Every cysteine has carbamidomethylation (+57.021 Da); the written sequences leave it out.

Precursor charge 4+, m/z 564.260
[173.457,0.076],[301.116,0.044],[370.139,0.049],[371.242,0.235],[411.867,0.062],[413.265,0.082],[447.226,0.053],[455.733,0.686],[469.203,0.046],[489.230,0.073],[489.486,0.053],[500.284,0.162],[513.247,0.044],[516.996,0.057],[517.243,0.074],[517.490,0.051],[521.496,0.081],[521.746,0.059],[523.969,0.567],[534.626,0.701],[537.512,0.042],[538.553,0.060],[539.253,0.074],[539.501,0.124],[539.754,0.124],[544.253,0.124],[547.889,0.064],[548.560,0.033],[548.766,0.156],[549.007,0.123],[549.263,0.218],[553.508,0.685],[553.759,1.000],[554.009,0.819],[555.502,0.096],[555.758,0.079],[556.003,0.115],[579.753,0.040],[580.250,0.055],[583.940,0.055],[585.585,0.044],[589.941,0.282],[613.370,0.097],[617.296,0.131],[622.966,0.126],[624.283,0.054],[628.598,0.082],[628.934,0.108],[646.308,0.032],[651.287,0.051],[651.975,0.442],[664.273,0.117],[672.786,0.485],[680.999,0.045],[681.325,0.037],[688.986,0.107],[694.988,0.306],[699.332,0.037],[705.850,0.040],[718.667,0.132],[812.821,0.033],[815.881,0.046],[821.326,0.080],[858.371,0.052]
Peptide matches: {"(+43.01)-GAESVHSFYHADCHLEPVR": 0.70}
Measured neutral mass: 2253.011 Da
Annotated peaks:
371.24 → y3+
500.28 → y4+
613.37 → y5+
455.73 → y7++
513.25 → y8++
548.77 → y9++
617.30 → y10++
411.87 → y10+++
815.88 → y13++
544.25 → y13+++
589.94 → y14+++
622.97 → y15+++
651.98 → y16+++
489.23 → y16++++
694.99 → y17+++
521.50 → y17++++
718.67 → y18+++
539.25 → y18++++
301.12 → b3+
858.37 → b8+
579.75 → b10++
672.79 → b12++
821.33 → b14++
547.89 → b14+++
585.59 → b15+++
628.60 → b16+++
370.14 → b4-H2O+
469.20 → b5-H2O+
489.49 → y16++++ iso1
521.75 → y17++++ iso1
539.50 → y18++++ iso1
539.75 → y18++++ iso2
580.25 → b10++ iso1
628.93 → b16+++ iso1

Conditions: The specimen is from Mus musculus. Recorded for this sample: run type: fraction series; strain: C57BL/6; material: cerebellum; extract: synaptosome fraction; treatment: DSSO cross-linking; fraction: SCX fraction 19. The digestion used trypsin. Instrument = LTQ Orbitrap Elite; fragmentation = CID.